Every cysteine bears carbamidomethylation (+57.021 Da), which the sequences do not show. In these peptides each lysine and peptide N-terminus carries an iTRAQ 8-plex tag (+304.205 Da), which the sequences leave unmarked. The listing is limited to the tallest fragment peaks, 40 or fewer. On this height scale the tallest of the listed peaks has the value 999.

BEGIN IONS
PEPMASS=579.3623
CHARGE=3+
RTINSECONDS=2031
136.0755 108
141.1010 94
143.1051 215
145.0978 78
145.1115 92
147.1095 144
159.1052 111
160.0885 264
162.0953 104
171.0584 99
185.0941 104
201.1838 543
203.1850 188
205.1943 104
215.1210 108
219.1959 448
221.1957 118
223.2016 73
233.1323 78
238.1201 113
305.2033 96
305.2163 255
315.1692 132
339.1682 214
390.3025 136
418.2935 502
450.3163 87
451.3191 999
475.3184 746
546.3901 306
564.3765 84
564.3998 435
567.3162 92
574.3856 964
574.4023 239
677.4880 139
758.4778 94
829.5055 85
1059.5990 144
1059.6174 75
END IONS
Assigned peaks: y1 (451.3191), y2 (564.3998), y3 (677.4880), b1 (418.2935), b2 (475.3184), b3 (574.3856), b5 (758.4778), b6 (829.5055), b8 (1059.5990), a1 (390.3025), a3 (546.3901), int. PS (185.0941)
Proposed peptides:
- IGVPSATEIIK [0.99]
Mods: only the fixed ones
Error: -3.1 ppm
Explained intensity: 52%
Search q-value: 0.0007
Measured neutral mass: 1735.065 Da
Stretches of unproven order: P4-S5, T7-E8

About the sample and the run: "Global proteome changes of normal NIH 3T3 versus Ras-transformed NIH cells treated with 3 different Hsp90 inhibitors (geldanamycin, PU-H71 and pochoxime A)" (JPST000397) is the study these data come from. The sample analysed here came from Mus musculus. Conditions of this sample: material: cultured fibroblast cells; time: 24 h treatment; medium: DMEM with 10% fetal bovine serum; mixed in run: normal NIH-3T3 and Ras-transformed NIH-3T3 cells treated with vehicle (DMSO), geldanamycin, PU-H71 or pochoxime A. Proteolysis: trypsin. Instrument for these spectra: TripleTOF 5600.